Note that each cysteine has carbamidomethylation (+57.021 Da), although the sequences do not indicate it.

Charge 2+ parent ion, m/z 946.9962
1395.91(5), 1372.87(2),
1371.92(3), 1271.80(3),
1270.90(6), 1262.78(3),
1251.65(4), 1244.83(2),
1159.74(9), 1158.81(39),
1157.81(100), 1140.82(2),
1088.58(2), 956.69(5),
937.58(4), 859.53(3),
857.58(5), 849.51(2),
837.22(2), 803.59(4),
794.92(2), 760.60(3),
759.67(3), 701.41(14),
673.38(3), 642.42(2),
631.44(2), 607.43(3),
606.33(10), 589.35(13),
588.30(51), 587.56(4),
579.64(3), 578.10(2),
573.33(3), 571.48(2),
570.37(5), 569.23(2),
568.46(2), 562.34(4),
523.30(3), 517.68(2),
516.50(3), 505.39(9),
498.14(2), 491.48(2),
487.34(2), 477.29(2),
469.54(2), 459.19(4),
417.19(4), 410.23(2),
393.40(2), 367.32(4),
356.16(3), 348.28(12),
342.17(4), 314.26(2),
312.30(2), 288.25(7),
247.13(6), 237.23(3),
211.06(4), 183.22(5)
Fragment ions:
ion	m/z
y3+	393.40
y7+	857.58
y8+	956.69
y10++	578.10
y13+	1395.91
y15++	803.59
b3+	288.25
b7+	642.42
b10+	937.58
b4-H2O+	367.32
What it could be: {"TGEPISGPVVVGIMYVM[Oxidation]K": "weak", "TGEPISGPVVVGIM[Oxidation]YVMK": "very weak"}
Positional isomers that this scan does not fully resolve.
Source protein: DNA-directed RNA polymerase subunit beta (rpoB, Q9RVV9)
Location: 1019-1036

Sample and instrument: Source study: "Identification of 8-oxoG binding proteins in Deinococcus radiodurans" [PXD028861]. The sample was sourced from Deinococcus radiodurans R1 = ATCC 13939 = DSM 20539. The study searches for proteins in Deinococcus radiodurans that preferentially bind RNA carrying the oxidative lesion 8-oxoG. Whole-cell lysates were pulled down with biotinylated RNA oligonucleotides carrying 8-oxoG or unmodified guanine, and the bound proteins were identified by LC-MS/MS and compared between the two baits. Sample conditions: strain: R1 (ATCC 13939); material: whole-cell lysate; genotype: wild type; treatment: 8-oxoG-modified RNA bait; medium: TGY; time: harvested at OD600 0.8; extract: RNA affinity pull-down eluate. The enzyme used for digestion was trypsin. MS/MS fragmentation: HCD. Fragments were measured at unit resolution, so match them within 0.5 m/z.